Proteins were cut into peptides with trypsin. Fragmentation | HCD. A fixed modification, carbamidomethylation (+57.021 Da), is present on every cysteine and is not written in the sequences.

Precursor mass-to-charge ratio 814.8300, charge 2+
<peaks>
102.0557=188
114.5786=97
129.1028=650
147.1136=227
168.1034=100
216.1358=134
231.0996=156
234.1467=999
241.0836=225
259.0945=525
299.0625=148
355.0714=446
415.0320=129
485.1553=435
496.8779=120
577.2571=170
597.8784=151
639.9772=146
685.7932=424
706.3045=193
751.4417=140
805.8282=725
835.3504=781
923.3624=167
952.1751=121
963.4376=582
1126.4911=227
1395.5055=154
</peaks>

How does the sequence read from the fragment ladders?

For precursor m/z 814.8300 and charge 2+: neutral mass 1627.645 Da.

The y series goes from the C-terminus, and its starting value is water plus a proton (19.018):
y1 147.1136: +128.0958 = K
y2 234.1467: +87.0331 = S
y ion 577.2571: +343.1104 = a gap (residues unknown)
y ion 706.3045: +129.0474 = E
y ion 835.3504: +129.0459 = E
y ion 963.4376: +128.0872 = K
y ion 1126.4911: +163.0535 = Y
Spacing between the final y ion and MH+: 502.16 = a gap (residues unknown)

Stepping through the b ions from the N-terminus, beginning from a proton (1.007):
b2 259.0945: +258.0872 = perhaps E + E
b ion 923.3624: +664.2679 = a gap (residues unknown)
b ion 1395.5055: +472.1431 = a gap (residues unknown)
From the final b ion to the whole peptide (MH+ minus water): 215.14 = a gap (could be K + S, in either order)

Joining the ladders at b 259.0945 and y 1126.4911: 244.07 = a gap (could be D + E, or M(+15.99) + P, in either order)

Partial sequence: {258.0872}{244.07}YKEE{343.1104}SK.

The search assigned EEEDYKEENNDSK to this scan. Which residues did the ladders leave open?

- EE: calculated 258.085, observed 258.0872
- ED: calculated 244.070, observed 244.07
- NND: calculated 343.113, observed 343.1104
Peptide mass: 1627.649 Da (calculated).

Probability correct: 0.90
Ions assigned: y1 = 147.1136, y2 = 234.1467, y5 = 577.2571, y6 = 706.3045, y7 = 835.3504, y8 = 963.4376, y9 = 1126.4911, y11++ = 685.7932, b2 = 259.0945, b7 = 923.3624, b11 = 1395.5055, y1-H2O = 129.1028, y2-H2O = 216.1358, b2-H2O = 241.0836, b4-H2O = 485.1553, a1 = 102.0557, a2 = 231.0996, parent-H2O++ = 805.8282